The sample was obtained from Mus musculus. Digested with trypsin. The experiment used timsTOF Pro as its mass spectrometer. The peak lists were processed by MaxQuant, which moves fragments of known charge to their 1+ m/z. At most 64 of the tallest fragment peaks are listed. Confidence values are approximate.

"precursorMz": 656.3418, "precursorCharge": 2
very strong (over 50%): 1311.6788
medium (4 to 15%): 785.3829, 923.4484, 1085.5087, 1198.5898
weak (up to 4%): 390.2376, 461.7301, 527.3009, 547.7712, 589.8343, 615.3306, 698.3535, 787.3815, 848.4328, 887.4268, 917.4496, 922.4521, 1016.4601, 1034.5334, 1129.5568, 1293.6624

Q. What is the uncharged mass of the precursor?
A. M = (m/z − 1.00728) × 2 = 1310.669 Da.

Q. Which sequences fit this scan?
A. ILYHSSFSVMK, secure

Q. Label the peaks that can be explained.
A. 390.24 (b3); 461.73 (y8^2); 527.30 (b4); 698.35 (y6); 785.38 (y7); 848.43 (b7); 917.45 (b8-18); 922.45 (y8); 1034.53 (b9); 1085.51 (y9); 1198.59 (y10); 1311.68 (p)

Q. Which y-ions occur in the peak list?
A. y6, y7, y8, y9 and y10.

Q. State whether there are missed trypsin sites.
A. No site was missed.